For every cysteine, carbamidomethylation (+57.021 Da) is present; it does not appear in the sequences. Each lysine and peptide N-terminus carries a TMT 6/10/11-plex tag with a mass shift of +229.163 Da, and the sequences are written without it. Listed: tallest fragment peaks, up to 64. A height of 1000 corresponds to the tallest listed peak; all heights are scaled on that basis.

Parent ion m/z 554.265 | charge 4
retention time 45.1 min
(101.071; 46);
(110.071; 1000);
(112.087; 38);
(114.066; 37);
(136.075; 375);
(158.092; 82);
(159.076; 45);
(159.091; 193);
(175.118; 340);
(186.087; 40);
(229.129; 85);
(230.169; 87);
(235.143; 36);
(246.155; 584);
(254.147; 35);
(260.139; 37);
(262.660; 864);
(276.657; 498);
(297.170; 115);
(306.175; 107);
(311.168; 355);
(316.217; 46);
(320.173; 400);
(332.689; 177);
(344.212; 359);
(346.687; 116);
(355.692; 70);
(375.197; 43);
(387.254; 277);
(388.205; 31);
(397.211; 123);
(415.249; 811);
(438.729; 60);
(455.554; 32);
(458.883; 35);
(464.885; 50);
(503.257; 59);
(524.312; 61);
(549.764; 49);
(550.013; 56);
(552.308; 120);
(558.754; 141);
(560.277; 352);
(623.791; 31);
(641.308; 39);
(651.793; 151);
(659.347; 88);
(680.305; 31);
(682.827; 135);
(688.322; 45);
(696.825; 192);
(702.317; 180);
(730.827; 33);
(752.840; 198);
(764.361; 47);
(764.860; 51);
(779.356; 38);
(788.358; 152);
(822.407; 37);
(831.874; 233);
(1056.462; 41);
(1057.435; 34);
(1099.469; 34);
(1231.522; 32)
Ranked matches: no confident match

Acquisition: Sample: Mus musculus. Recorded for this sample: material: CD4+ T cell blasts; extract: streptavidin affinity purification; mixed: p110δ-AviTag vs control pull-down, unstimulated vs TCR-stimulated. Enzyme: trypsin. MS/MS on Q Exactive Plus, fragmentation by HCD.